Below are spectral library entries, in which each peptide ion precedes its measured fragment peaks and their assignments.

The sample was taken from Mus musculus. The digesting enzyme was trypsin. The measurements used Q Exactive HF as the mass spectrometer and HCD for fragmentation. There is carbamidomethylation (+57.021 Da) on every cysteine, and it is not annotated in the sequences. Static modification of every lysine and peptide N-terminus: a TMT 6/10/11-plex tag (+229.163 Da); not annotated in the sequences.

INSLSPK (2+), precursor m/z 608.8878
```text
173.150;4
175.119;3
175.156;2
176.160;4
186.153;4
188.160;8
202.082;3 internal-NS
229.186;2
230.170;100 intact tag
230.176;6
248.181;2
301.420;3
301.431;3
315.166;3 internal-NSL
315.202;5
315.259;21 a1
318.213;2
343.254;16 b1
376.275;15 y1
429.302;3 a2
457.297;13 b2
473.328;58 y2
516.334;9 a3
526.318;3 b3-H2O
542.349;2 y3-H2O
544.329;21 b3
560.360;21 y3
629.418;10 a4
639.404;2 b4-H2O
657.413;17 b4
673.444;4 y4
700.454;2
716.451;5 a5
726.435;3 b5-H2O
744.445;18 b5
760.476;5 y5
874.520;8 y6
1058.643;5
1059.642;10
1061.650;6
```
Confidence: near certain

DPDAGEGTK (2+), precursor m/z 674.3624
```text
173.150;8
175.119;2
175.157;4
176.160;8
186.153;9
188.160;10
213.087;10 internal-PD
230.171;99 intact tag
230.177;9
247.197;4
248.181;13
273.212;38
284.124;5 internal-PDA
301.420;4
301.431;6
345.197;100 b1
376.276;27 y1
473.329;8
477.324;11 y2
485.293;5
534.345;33 y3
557.277;45 b3
594.204;3
628.316;7 b4
663.389;5 y4
685.337;7 b5
720.410;16 y5
725.581;2
786.385;5 a6
791.448;36 y6
814.380;10 b6
846.402;5
906.475;6 y7
985.515;5 y8-H2O
990.460;3
1003.528;38 y8
1118.553;4
1189.593;5
1190.593;6
1192.599;8
```
Confidence: near certain

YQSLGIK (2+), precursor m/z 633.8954
```text
136.076;3 Imm-Y
173.150;4
175.156;3
176.160;6
186.153;7
188.160;9
188.166;2
198.087;2
218.150;2
230.170;100 intact tag
230.176;9
248.181;6
301.423;3
365.238;18 a1
376.275;32 y1
393.233;26 b1
410.260;3
489.360;8 y2
493.297;7 a2
521.292;22 b2
546.382;29 y3
580.330;8 a3
590.314;6 b3-H2O
608.324;25 b3
659.466;11 y4
693.414;8 a4
703.398;3 b4-H2O
721.409;10 b4
746.499;12 y5
778.430;22 b5
857.528;4 y6-NH3
863.520;6 a6
874.557;7 y6
891.515;7 b6
909.526;3
1037.621;5
1091.642;2
1108.658;11
1109.657;11
1112.666;10
```
Confidence: near certain

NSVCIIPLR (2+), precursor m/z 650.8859
```text
133.043;20 Imm-C(cam)
158.093;14 y1-NH3
175.119;69 y1
183.149;35
211.144;14
230.170;77 intact tag
248.181;30
271.177;12 y2-NH3
301.425;35
323.909;100
325.904;17
344.213;15 b1
368.229;38 y3-NH3
376.276;29
385.256;30 y3
430.816;22
431.245;19 b2
432.811;19
436.769;29
477.852;13
497.743;16
498.339;12 y4
512.730;82
512.801;22
513.797;15
515.754;17
530.314;35 b3
530.741;60
533.764;16
542.723;12
572.733;26
599.336;14
662.350;15 a4
690.345;74 b4
726.207;13
771.453;14 y6
775.432;12 a5
803.429;32 b5
1142.634;19
1145.642;16
```
Confidence: near certain

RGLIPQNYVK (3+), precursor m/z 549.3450
```text
120.081;22
136.076;35 Imm-Y
175.119;20
175.156;5
208.153;7
213.402;14
213.408;98
222.150;8 b2++
226.118;7
230.170;87 intact tag
230.176;9
248.181;100
248.187;10
264.695;5
278.693;5 b3++
301.427;39
321.236;24
340.162;6 internal-PQN
344.249;6
369.244;5
376.275;71 y1
402.864;5
433.793;9
475.344;33 y2
496.803;7
511.355;6
528.381;8 a3
539.350;24 b3-NH3
556.377;20 b3
624.442;6
638.408;8 y3
641.466;26 a4
652.435;23 b4-NH3
669.460;7 b4
752.450;10 y4
863.483;7 y5-NH3
903.680;5
1009.616;6
1345.810;5
1432.569;5
```
Confidence: near certain

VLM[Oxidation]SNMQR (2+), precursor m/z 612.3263
```text
153.037;3
158.092;11 y1-NH3
175.119;36 y1
178.053;3
181.109;7
186.153;3
188.160;9
210.025;7
213.322;34
213.328;7
230.170;100 intact tag
230.176;7
248.181;71
248.187;9
253.093;11
269.124;4
286.151;10 y2-NH3
290.181;12
301.243;49 a1
301.422;11
329.238;21 b1
376.275;17
385.257;4
386.260;25
414.328;8 a2
417.209;9
433.204;59
442.322;12 b2
526.363;6
548.260;3 y4
580.828;25
719.332;6
726.435;10 b5-CH4SO
727.440;12
772.512;6
831.414;7 y7-CH4SO
832.416;13
931.483;7
1002.522;16
1004.524;18
```
Confidence: very likely